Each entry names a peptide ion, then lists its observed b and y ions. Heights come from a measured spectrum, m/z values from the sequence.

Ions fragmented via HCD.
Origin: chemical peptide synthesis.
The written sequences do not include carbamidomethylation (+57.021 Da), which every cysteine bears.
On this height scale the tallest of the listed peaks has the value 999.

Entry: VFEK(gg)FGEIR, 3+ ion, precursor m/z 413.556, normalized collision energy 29
(175.119,170)(y1+) (247.144,170)(b2+) (288.203,519)(y2+) (311.171,10)(y5++)
(376.187,30)(b3+) (417.246,130)(y3+) (432.240,120)(y6++) (474.267,929)(y4+)
(496.762,20)(y7++) (570.296,80)(y8++) (618.325,10)(b4+) (621.336,999)(y5+)
(863.473,190)(y6+) (992.516,50)(y7+)

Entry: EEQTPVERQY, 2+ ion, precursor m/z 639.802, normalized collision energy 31
(259.092,40)(b2+) (387.151,60)(b3+) (396.206,100)(y6++) (466.241,70)(y3+)
(595.283,110)(y4+) (694.352,80)(y5+) (791.405,999)(y6+) (892.452,280)(y7+)
(1020.511,120)(y8+)

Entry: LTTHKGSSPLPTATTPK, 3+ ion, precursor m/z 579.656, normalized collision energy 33
(147.113,30)(y1+) (215.139,70)(b2+) (244.166,190)(y2+) (345.213,40)(y3+)
(358.203,380)(y7++) (406.717,30)(b8++) (453.246,30)(b4+) (455.243,160)(b9++)
(511.785,50)(b10++) (517.298,110)(y5+) (581.341,40)(b5+) (618.346,190)(y6+)
(638.362,20)(b6+) (642.862,20)(y13++) (711.391,20)(y14++) (715.398,999)(y7+)
(725.394,20)(b7+) (761.915,30)(y15++) (812.426,100)(b8+) (828.483,40)(y8+)
(909.479,40)(b9+) (925.535,50)(y9+) (1022.563,100)(b10+) (1156.621,20)(y12+)

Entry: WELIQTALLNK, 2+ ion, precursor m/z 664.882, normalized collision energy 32
(147.113,100)(y1+) (261.156,290)(y2+) (316.129,999)(b2+) (374.240,230)(y3+)
(394.237,10)(y7++) (429.213,390)(b3+) (487.324,190)(y4+) (542.297,50)(b4+)
(558.361,150)(y5+) (659.409,280)(y6+) (670.356,20)(b5+) (787.467,340)(y7+)
(842.441,20)(b7+) (900.551,360)(y8+) (955.525,10)(b8+) (1013.635,430)(y9+)
(1142.678,140)(y10+)

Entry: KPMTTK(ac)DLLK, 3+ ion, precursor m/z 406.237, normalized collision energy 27
(147.113,579)(y1+) (226.155,180)(b2+) (260.197,320)(y2+) (329.710,110)(y5++)
(357.195,160)(b3+) (373.281,180)(y3+) (380.234,100)(y6++) (422.715,40)(b7++)
(458.243,200)(b4+) (488.308,999)(y4+) (535.799,30)(b9++) (559.291,230)(b5+)
(658.413,430)(y5+) (759.461,130)(y6+) (844.423,150)(b7+) (860.509,30)(y7+)
(957.507,90)(b8+)

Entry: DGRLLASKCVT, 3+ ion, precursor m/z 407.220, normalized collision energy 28
(120.066,999)(y1+) (173.056,20)(b2+) (219.134,20)(y2+) (221.624,30)(b4++)
(278.166,120)(b5++) (297.649,50)(y5++) (313.685,60)(b6++) (329.157,410)(b3+)
(333.168,50)(y6++) (357.201,20)(b7++) (379.165,160)(y3+) (421.248,30)(b8++)
(442.241,819)(b4+) (501.263,549)(b9++) (507.260,180)(y4+) (550.798,350)(b10++)
(552.813,40)(y10++) (555.325,999)(b5+) (594.292,589)(y5+) (626.362,370)(b6+)
(665.329,549)(y6+) (713.394,170)(b7+) (778.413,20)(y7+) (841.489,230)(b8+)

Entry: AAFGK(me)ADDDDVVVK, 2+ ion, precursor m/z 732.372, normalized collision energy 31
(143.081,30)(b2+) (147.113,390)(y1+) (246.181,689)(y2+) (345.250,180)(y3+)
(444.318,120)(y4+) (510.717,300)(b10++) (559.345,50)(y5+) (560.251,40)(b11++)
(560.319,60)(b6+) (587.801,60)(y11++) (661.335,220)(y12++) (674.372,40)(y6+)
(675.346,140)(b7+) (696.854,40)(y13++) (790.373,200)(b8+) (905.400,130)(b9+)
(1020.427,949)(b10+) (1119.495,999)(b11+) (1174.595,90)(y11+) (1218.564,659)(b12+)
(1317.632,140)(b13+)

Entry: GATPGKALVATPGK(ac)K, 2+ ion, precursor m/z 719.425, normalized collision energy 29
(147.113,30)(y1+) (230.114,60)(b3+) (317.218,40)(y2+) (374.240,20)(y3+)
(471.293,460)(y4+) (527.835,30)(y10++) (572.340,120)(y5+) (583.320,70)(b7+)
(604.872,999)(y12++) (643.377,140)(y6+) (655.396,190)(y13++) (742.446,190)(y7+)
(795.472,100)(b9+) (855.530,160)(y8+) (866.509,20)(b10+) (926.567,250)(y9+)
(967.557,110)(b11+) (1054.662,70)(y10+) (1111.683,30)(y11+) (1208.736,200)(y12+)
(1291.737,30)(b14+)

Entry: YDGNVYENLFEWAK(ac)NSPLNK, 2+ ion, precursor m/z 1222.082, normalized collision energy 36
(147.113,50)(y1+) (261.156,509)(y2+) (279.098,370)(b2+) (336.119,170)(b3+)
(374.240,100)(y3+) (450.162,330)(b4+) (471.293,999)(y4+) (549.230,250)(b5+)
(558.325,400)(y5+) (672.367,300)(y6+) (712.294,30)(b6+) (841.336,30)(b7+)
(842.473,260)(y7+) (913.510,250)(y8+) (1068.463,20)(b9+) (1099.589,150)(y9+)
(1228.632,80)(y10+) (1375.700,70)(y11+) (1488.785,20)(y12+) (1602.828,10)(y13+)

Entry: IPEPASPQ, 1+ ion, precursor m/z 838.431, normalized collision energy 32
(147.076,110)(y1+) (211.144,110)(b2+) (244.129,999)(y2+) (331.161,270)(y3+)
(340.187,250)(b3+) (499.251,779)(y5+) (508.277,120)(b5+) (595.309,450)(b6+)
(725.346,220)(y7+)

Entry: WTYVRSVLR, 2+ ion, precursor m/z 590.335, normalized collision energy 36
(175.119,999)(y1+) (288.134,180)(b2+) (288.203,50)(y2+) (315.706,30)(y5++)
(365.240,40)(y6++) (387.271,50)(y3+) (446.772,110)(y7++) (451.198,40)(b3+)
(474.303,270)(y4+) (497.296,180)(y8++) (630.405,10)(y5+) (706.367,90)(b5+)
(793.399,70)(b6+) (892.468,160)(b7+) (993.584,20)(y8+) (1005.552,300)(b8+)